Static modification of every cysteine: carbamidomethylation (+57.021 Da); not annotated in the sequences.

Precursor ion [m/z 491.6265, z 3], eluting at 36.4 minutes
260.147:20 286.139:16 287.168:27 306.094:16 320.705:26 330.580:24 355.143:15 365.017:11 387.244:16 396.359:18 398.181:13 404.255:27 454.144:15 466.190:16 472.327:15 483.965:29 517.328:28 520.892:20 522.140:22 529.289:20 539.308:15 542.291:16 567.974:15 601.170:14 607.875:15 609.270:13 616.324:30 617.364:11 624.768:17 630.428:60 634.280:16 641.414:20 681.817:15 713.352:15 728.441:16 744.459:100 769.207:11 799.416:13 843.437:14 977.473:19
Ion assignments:
m/z 404.255: y3 +KEK
m/z 517.328: y4 +I
m/z 630.428: y5 +L
m/z 744.459: y6 +N
m/z 616.324: b6
Match: STAKDILNLIKEK, 0.90
Monoisotopic mass: 1471.8610 Da | Matched intensity: 29% | Cleavages seen: 5 of 12 | Protein: Glutamine synthetase (glnA, A0A0H3C9D7) | Location: 2-14 | Taxon: Caulobacter vibrioides | Measured neutral mass: 1471.858 Da

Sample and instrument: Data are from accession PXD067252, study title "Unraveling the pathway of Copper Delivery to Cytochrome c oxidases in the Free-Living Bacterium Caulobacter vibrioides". Sample species: Caulobacter vibrioides NA1000. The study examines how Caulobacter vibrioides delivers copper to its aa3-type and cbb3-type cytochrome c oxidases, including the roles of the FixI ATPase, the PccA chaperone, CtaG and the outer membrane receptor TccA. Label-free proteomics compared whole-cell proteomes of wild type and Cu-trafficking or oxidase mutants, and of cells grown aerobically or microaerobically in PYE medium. The sample: strain: NA1000; material: whole cells. Proteins were subjected to digestion with trypsin. Data were collected on timsTOF Pro.